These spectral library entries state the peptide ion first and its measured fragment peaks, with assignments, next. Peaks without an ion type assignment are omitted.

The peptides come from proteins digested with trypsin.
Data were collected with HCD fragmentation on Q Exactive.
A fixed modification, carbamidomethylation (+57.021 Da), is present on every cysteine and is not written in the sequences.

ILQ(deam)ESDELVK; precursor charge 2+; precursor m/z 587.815
84.045 -> I=25 immonium E-H2O; 84.081 -> I=83 immonium K-NH3; 86.097 -> I=999 immonium L/I; 102.055 -> I=25 immonium E; 129.102 -> I=103 y(1)-H2O; 130.086 -> I=63 y(1)-NH3; 147.113 -> I=108 y(1); 185.165 -> I=15 internal LV-CO; 199.180 -> I=493 a(2); 213.160 -> I=13 internal LV;
215.139 -> I=54 internal LQ(deam)-CO; 227.175 -> I=163 b(2); 241.082 -> I=22 internal Q(deam)E-H2O; 243.134 -> I=59 internal LQ(deam); 245.077 -> I=18 internal DE; 246.181 -> I=49 y(2); 259.092 -> I=21 internal Q(deam)E; 332.108 -> I=40 internal ESD; 356.217 -> I=12 b(3); 358.159 -> I=18 internal DEL;
359.265 -> I=30 y(3); 372.176 -> I=10 internal LQ(deam)E; 445.192 -> I=29 internal SDEL; 461.151 -> I=19 internal Q(deam)ESD; 488.308 -> I=29 y(4); 603.333 -> I=14 y(5); 690.367 -> I=63 y(6); 801.400 -> I=12 y(7)-H2O; 819.409 -> I=92 y(7); 930.439 -> I=43 y(8)-H2O;
948.452 -> I=223 y(8); 1061.536 -> I=80 y(9)
P(correct): 99%

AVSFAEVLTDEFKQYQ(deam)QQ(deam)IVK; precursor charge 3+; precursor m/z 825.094
171.113 -> I=999 b(2); 240.134 -> I=346 b(3)-H2O; 246.181 -> I=359 y(2); 258.145 -> I=382 b(3); 300.155 -> I=354 internal AEV; 306.145 -> I=476 internal SFA; 348.155 -> I=151 internal FAE; 359.265 -> I=171 y(3); 387.205 -> I=126 b(4)-H2O; 435.187 -> I=339 internal SFAE;
488.308 -> I=112 y(4); 616.366 -> I=114 y(5); 745.410 -> I=148 y(6); 828.909 -> I=245 y(13) 2+; 885.451 -> I=354 y(14) 2+; 908.474 -> I=221 y(7); 934.984 -> I=232 y(15) 2+; 999.508 -> I=217 y(16) 2+; 1019.509 -> I=99 y(8)-NH3; 1035.025 -> I=358 y(17) 2+;
1108.559 -> I=115 y(18) 2+; 1152.076 -> I=362 y(19) 2+; 1152.578 -> I=590 y(19) 2+ iso1; 1164.630 -> I=160 y(9); 1311.701 -> I=139 y(10); 1440.742 -> I=117 y(11); 1441.734 -> I=117 y(11) iso1; 1555.765 -> I=162 y(12); 1556.763 -> I=182 y(12) iso1; 1656.813 -> I=299 y(13);
1769.895 -> I=164 y(14)
P(correct): 90%

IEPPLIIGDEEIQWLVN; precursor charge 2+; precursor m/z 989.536
159.092 -> I=999 immonium W; 183.149 -> I=26 internal PL-CO; 185.165 -> I=94 internal LV-CO; 195.113 -> I=14 internal PP; 211.144 -> I=45 internal PL; 213.160 -> I=113 internal LV; 215.103 -> I=47 y(2)-NH3; 215.139 -> I=46 a(2); 232.129 -> I=230 y(2); 242.150 -> I=72 internal IQ;
243.134 -> I=100 b(2); 272.175 -> I=94 internal WL-CO; 287.150 -> I=43 internal QW-CO; 300.170 -> I=129 internal WL; 308.197 -> I=173 internal PPL; 315.145 -> I=83 internal QW; 324.228 -> I=41 internal PLI; 340.188 -> I=15 b(3); 399.240 -> I=19 internal WLV; 419.230 -> I=24 b(4)-H2O;
421.280 -> I=205 internal PPLI; 428.229 -> I=69 internal IQW; 431.141 -> I=60 internal GDEE; 437.239 -> I=17 b(4); 437.313 -> I=13 internal PLII; 527.298 -> I=17 internal QWLV; 531.294 -> I=18 y(4); 532.313 -> I=24 b(5)-H2O; 534.365 -> I=222 internal PPLII; 541.314 -> I=13 internal IQWL;
550.324 -> I=63 b(5); 635.411 -> I=14 a(6); 645.397 -> I=40 b(6)-H2O; 663.406 -> I=217 b(6); 776.491 -> I=217 b(7); 1077.586 -> I=202 b(10); 1188.623 -> I=38 b(11)-H2O; 1206.640 -> I=342 b(11); 1319.714 -> I=103 b(12); 1447.768 -> I=227 b(13);
1633.853 -> I=43 b(14); 1746.922 -> I=15 b(15)
P(correct): 99%

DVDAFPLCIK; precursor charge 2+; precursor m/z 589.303
84.081 -> I=130 immonium K-NH3; 86.097 -> I=756 immonium L/I; 88.040 -> I=51 a(1); 120.081 -> I=294 immonium F; 129.102 -> I=198 y(1)-H2O; 130.086 -> I=56 y(1)-NH3; 133.043 -> I=20 immonium C(cam); 147.113 -> I=95 y(1); 159.076 -> I=31 internal DA-CO; 183.149 -> I=85 internal PL-CO;
187.071 -> I=41 internal DA; 187.108 -> I=999 a(2); 211.144 -> I=67 internal PL; 215.103 -> I=309 b(2); 245.128 -> I=30 internal FP; 246.127 -> I=36 internal LC-CO; 260.197 -> I=29 y(2); 274.122 -> I=24 internal LC; 286.139 -> I=43 internal VDA; 312.119 -> I=13 b(3)-H2O;
315.686 -> I=13 y(5) 2+; 330.129 -> I=268 b(3); 334.139 -> I=24 internal DAF; 371.174 -> I=145 internal PLC; 373.169 -> I=16 a(4); 401.166 -> I=88 b(4); 403.200 -> I=11 y(3)-NH3; 420.227 -> I=124 y(3); 431.192 -> I=16 internal DAFP; 484.259 -> I=37 internal PLCI;
518.243 -> I=16 internal FPLC; 533.312 -> I=25 y(4); 630.364 -> I=369 y(5); 777.432 -> I=106 y(6); 848.470 -> I=57 y(7); 963.497 -> I=123 y(8)
P(correct): 99%

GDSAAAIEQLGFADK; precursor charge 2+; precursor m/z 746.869
115.087 -> I=57 internal AA-CO; 120.081 -> I=678 immonium F; 129.102 -> I=999 y(1)-H2O; 130.086 -> I=221 y(1)-NH3; 131.082 -> I=70 internal SA-CO; 141.066 -> I=42 internal SA-H2O; 143.081 -> I=97 internal AA; 147.113 -> I=382 y(1); 157.133 -> I=95 internal AI-CO; 159.076 -> I=208 internal SA;
173.056 -> I=115 b(2); 185.055 -> I=47 internal DS-H2O; 185.128 -> I=56 internal AI; 191.118 -> I=176 internal FA-CO; 203.066 -> I=38 internal DS; 212.103 -> I=99 internal SAA-H2O; 214.118 -> I=71 internal AAA; 215.139 -> I=47 internal IE-CO; 219.113 -> I=110 internal FA; 230.113 -> I=180 internal SAA;
240.098 -> I=56 internal EQ-H2O; 242.077 -> I=374 b(3)-H2O; 242.150 -> I=41 internal QL; 243.134 -> I=65 internal IE; 258.108 -> I=76 internal EQ; 260.087 -> I=234 b(3); 262.140 -> I=173 y(2); 276.134 -> I=46 internal GFA; 301.150 -> I=120 internal SAAA; 303.129 -> I=50 a(4);
313.114 -> I=305 b(4)-H2O; 331.125 -> I=122 b(4); 333.177 -> I=187 y(3); 353.181 -> I=42 internal IEQ-H2O; 371.192 -> I=53 internal IEQ; 384.151 -> I=116 b(5)-H2O; 402.162 -> I=166 b(5); 442.230 -> I=38 internal AIEQ; 455.188 -> I=120 b(6)-H2O; 473.199 -> I=189 b(6);
480.245 -> I=152 y(4); 537.266 -> I=350 y(5); 650.350 -> I=213 y(6); 760.398 -> I=49 y(7)-H2O; 761.384 -> I=94 y(7)-NH3; 778.407 -> I=103 y(7); 889.437 -> I=83 y(8)-H2O; 907.451 -> I=462 y(8); 1020.535 -> I=418 y(9); 1091.572 -> I=412 y(10);
1162.610 -> I=244 y(11)
P(correct): 99%

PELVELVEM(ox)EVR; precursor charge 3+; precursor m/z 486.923
102.055 -> I=495 immonium E; 112.087 -> I=23 immonium R-NH3; 158.092 -> I=92 y(1)-NH3; 175.119 -> I=508 y(1); 185.165 -> I=191 internal LV-CO; 199.108 -> I=200 a(2); 201.123 -> I=132 internal VE-CO; 209.092 -> I=22 b(2)-H2O; 213.160 -> I=140 internal LV; 215.139 -> I=66 internal EL-CO;
225.123 -> I=25 internal EL-H2O; 227.102 -> I=863 b(2); 229.118 -> I=188 internal VE; 243.134 -> I=104 internal EL; 257.160 -> I=64 y(2)-NH3; 259.074 -> I=142 internal EM(ox)-H2O; 274.187 -> I=533 y(2); 275.636 -> I=54 y(4) 2+; 277.085 -> I=61 internal EM(ox); 312.192 -> I=52 a(3);
324.192 -> I=35 internal ELV-H2O; 331.152 -> I=27 y(5)-H2O 2+; 340.158 -> I=23 y(5) 2+; 340.186 -> I=885 b(3); 342.203 -> I=208 internal ELV; 385.219 -> I=99 y(3)-H2O; 389.691 -> I=32 y(6) 2+; 403.230 -> I=356 y(3); 411.260 -> I=169 a(4); 439.255 -> I=393 b(4);
455.285 -> I=41 internal LVEL; 471.244 -> I=26 internal ELVE; 540.303 -> I=121 a(5); 550.263 -> I=351 y(4); 568.298 -> I=693 b(5); 615.309 -> I=999 y(5)-CH4SO; 653.386 -> I=200 a(6); 661.297 -> I=177 y(5)-H2O; 663.371 -> I=50 b(6)-H2O; 679.307 -> I=799 y(5);
681.381 -> I=440 b(6); 714.377 -> I=237 y(6)-CH4SO; 778.376 -> I=153 y(6); 827.460 -> I=28 y(7)-CH4SO
P(correct): 99%